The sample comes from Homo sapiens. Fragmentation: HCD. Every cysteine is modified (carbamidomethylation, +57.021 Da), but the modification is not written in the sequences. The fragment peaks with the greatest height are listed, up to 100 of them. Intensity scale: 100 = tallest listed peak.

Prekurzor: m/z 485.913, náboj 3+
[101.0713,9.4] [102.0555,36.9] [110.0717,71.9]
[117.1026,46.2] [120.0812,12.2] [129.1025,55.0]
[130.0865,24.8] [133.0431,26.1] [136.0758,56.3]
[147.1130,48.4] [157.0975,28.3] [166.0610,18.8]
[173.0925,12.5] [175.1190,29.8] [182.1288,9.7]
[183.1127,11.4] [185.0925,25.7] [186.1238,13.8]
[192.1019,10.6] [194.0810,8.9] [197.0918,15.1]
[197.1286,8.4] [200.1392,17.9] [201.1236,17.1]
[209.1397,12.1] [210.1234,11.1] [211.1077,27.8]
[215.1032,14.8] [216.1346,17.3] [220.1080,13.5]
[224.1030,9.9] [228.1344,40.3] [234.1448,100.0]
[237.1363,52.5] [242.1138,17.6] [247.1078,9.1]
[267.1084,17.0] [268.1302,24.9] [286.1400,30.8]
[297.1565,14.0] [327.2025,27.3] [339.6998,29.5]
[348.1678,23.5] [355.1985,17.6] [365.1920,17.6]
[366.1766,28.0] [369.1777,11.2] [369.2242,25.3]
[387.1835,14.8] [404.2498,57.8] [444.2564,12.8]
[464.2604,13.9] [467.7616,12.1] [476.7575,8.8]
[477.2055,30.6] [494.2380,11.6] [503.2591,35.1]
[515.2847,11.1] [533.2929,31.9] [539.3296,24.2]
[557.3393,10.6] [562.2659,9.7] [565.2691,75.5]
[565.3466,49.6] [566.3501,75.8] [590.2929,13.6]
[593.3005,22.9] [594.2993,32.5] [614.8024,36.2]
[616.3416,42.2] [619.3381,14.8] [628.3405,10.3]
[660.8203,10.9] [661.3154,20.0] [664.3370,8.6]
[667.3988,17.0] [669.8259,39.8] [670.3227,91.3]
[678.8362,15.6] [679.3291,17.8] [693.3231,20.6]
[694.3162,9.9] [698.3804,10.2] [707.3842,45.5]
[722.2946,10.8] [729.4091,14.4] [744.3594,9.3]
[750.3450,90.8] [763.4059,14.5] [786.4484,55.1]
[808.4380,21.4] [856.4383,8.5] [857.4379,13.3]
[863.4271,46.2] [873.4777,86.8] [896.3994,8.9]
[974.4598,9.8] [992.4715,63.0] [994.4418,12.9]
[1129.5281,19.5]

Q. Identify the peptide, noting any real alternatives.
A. VQVHELGCEGISK, probability 99%

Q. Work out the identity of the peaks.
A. 101.0713 -> Imm-Q, 102.0555 -> Imm-E, 110.0717 -> Imm-H, 129.1025 -> y1-H2O, 130.0865 -> y1-NH3, 133.0431 -> Imm-C(cam), 147.1130 -> y1, 200.1392 -> a2, 210.1234 -> b2-H2O, 211.1077 -> b2-NH3, 216.1346 -> y2-H2O, 228.1344 -> b2, 234.1448 -> y2, 297.1565 -> b5²⁺, 327.2025 -> b3, 348.1678 -> internal-VHE-H2O, 365.1920 -> internal-QVH, 366.1766 -> internal-VHE, 404.2498 -> y4, 464.2604 -> b4, 494.2380 -> internal-QVHE, 515.2847 -> y5-H2O, 533.2929 -> y5, 565.2691 -> y10²⁺, 593.3005 -> b5, 614.8024 -> y11²⁺, 669.8259 -> y12-H2O²⁺, 670.3227 -> y12-NH3²⁺, 678.8362 -> y12²⁺, 693.3231 -> y6, 750.3450 -> y7, 763.4059 -> b7, 863.4271 -> y8, 974.4598 -> y9-H2O, 992.4715 -> y9, 1129.5281 -> y10

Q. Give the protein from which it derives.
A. Protein transport protein Sec23A (SEC23A, Q15436), residues 173 to 185.

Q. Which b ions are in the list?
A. b2, b3, b4, b5 and b7.

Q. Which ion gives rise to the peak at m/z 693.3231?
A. Assignment for m/z 693.3231: y6, i.e. the last 6 residues (CEGISK), charge 1+.